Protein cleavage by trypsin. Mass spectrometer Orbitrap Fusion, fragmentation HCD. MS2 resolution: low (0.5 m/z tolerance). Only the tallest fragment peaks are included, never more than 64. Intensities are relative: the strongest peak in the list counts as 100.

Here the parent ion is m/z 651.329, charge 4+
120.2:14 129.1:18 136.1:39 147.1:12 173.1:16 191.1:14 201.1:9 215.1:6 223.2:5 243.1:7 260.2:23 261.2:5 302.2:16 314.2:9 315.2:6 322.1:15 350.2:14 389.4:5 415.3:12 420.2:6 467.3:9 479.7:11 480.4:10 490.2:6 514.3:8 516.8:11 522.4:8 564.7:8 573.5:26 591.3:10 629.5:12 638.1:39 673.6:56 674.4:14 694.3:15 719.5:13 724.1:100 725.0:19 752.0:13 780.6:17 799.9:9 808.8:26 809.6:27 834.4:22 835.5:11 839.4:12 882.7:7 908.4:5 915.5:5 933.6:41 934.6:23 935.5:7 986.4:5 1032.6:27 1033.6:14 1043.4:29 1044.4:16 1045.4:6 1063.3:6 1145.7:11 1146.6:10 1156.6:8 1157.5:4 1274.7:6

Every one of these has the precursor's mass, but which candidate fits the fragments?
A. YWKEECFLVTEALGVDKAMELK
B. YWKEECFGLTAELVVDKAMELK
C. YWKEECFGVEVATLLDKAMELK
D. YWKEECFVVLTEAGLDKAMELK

B

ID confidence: almost certain, 99%
Ion assignments:
724.1 → y13²⁺
673.6 → y12²⁺
933.6 → y8
136.1 → imm. Y
638.1 → y11²⁺
1043.4 → b8
1032.6 → y9
573.5 → y10²⁺
808.8 → y15²⁺
934.6 → y8 13C
260.2 → y2
834.4 → y7
129.1 → y1-H2O
780.6 → y14²⁺
1044.4 → b8 13C
322.1 → a2
120.2 → imm. F
350.2 → b2
1033.6 → y9 13C
719.5 → y6
752.0 → y20³⁺
147.1 → y1
839.4 → b6
629.5 → b10²⁺ or y11-NH3²⁺
1145.7 → y10
516.8 → y9²⁺
591.3 → y5
1146.6 → y10 13C
467.3 → y8²⁺
799.9 → y15-H2O²⁺
522.4 → b8²⁺
1156.6 → b9
882.7 → y16²⁺
243.1 → y2-NH3
420.2 → b6²⁺
1274.7 → y11
1063.3 → y19²⁺
389.4 → y3
915.5 → y8-H2O
986.4 → b7
1157.5 → b9 13C